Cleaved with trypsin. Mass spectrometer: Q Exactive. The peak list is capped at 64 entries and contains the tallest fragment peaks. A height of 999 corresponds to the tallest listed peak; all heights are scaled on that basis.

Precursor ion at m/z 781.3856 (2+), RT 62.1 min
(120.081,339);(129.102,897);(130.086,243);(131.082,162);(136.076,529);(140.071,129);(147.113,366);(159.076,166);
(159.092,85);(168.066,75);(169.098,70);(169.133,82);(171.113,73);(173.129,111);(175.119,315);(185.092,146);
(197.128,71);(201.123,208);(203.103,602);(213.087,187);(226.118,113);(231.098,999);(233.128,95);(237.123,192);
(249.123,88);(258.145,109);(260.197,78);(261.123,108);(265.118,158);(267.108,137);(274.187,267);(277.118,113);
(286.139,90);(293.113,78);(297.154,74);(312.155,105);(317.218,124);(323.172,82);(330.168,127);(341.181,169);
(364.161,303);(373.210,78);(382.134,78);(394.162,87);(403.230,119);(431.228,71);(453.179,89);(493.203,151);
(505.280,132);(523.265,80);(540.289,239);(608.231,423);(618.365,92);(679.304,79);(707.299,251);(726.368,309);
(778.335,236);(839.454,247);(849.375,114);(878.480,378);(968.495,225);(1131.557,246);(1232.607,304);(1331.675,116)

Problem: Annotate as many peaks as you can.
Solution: y1 (175.119), y2 (274.187), y3 (403.230), y4 (540.289), y5 (726.368), y6 (839.454), y7 (968.495), y8 (1131.557), y9 (1232.607), y10 (1331.675), b2 (231.098), b3 (330.168), y4-NH3 (523.265), b2-H2O (213.087), b3-H2O (312.155), a2 (203.103), internal-VT-CO (173.129), internal-VT (201.123), internal-TY-CO (237.123), internal-TY (265.118), internal-HE (267.108), internal-YE (293.113), internal-TYE (394.162), imm Y (136.076), imm W (159.092)

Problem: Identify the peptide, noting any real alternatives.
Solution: TEVTYELWHEVR - 99%